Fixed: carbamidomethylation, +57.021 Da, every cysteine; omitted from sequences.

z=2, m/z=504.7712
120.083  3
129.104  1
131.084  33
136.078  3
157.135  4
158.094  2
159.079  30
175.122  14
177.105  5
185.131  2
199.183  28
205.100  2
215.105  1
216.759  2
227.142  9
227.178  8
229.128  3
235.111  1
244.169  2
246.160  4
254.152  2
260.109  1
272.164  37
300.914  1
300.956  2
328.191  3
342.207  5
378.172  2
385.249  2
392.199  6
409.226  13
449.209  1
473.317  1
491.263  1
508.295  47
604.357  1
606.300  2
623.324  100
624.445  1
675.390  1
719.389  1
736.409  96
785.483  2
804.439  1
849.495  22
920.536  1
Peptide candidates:
- GFEAMGAVVK (confidence 90%)
Calculated monoisotopic mass: 1007.5110 Da
Backbone bonds with an ion: 4 of 9
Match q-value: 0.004
Protein: UDP-N-acetylglucosamine 1-carboxyvinyltransferase (murA, A0A1D2JY01)
Location: 130-139
Protein's organism: Brochothrix thermosphacta
Neutral mass: 1007.528 Da
Ions assigned: 473.317 is y5, 604.357 is y6, 675.390 is y7, 804.439 is y8, 205.100 is b2, 129.104 is y1-18, 177.105 is a2, 120.083 is F immonium
Looks chimeric with: SAIIDVYAR (2+, m/z 504.29): 159.079 is b2, 175.122 is y1, 246.160 is y2, 272.164 is b3, 385.249 is b4, 409.226 is y3, 508.295 is y4, 623.324 is y5, 736.409 is y6, 849.495 is y7, 920.536 is y8

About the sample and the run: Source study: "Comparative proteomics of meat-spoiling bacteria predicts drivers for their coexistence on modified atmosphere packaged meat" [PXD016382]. Conditions of this sample: material: bacterial cells; medium: meat simulation medium; time: exponential growth phase. The digesting enzyme was trypsin. The mass spectrometer used was Q Exactive HF-X, with HCD as the fragmentation method.